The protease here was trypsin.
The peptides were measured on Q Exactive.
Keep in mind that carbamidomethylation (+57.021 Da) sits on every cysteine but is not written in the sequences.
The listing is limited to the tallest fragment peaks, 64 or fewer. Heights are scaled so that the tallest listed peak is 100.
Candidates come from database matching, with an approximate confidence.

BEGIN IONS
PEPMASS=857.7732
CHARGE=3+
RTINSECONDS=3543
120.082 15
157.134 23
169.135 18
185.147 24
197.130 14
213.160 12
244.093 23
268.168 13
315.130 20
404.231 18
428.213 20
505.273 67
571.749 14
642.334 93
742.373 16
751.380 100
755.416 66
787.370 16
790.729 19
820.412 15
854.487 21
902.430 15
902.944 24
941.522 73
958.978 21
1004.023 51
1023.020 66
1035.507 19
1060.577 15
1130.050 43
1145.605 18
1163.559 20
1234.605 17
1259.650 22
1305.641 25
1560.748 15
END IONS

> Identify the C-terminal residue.
Residue: arginine (R).

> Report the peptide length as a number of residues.
24 residues.

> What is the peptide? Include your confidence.
LAQDVGAIKDDWNGFSVLHTAASR
Certainty: 99%

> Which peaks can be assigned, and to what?
y6 at 642.334 | y9 at 941.522 | y5 at 505.273 | y19 2+ at 1023.020 | y7 at 755.416 | y21 2+ at 1130.050 | a2 at 157.134 | internal-QD at 244.093 | y12 at 1259.650 | y17 2+ at 958.978 | y8 at 854.487 | b4 at 428.213 | internal-AQD at 315.130 | y4 at 404.231 | y11 at 1145.605 | b14 2+ at 742.373 | Imm-F at 120.082 | y16 2+ at 902.430 | y14 at 1560.748 | internal-VL at 213.160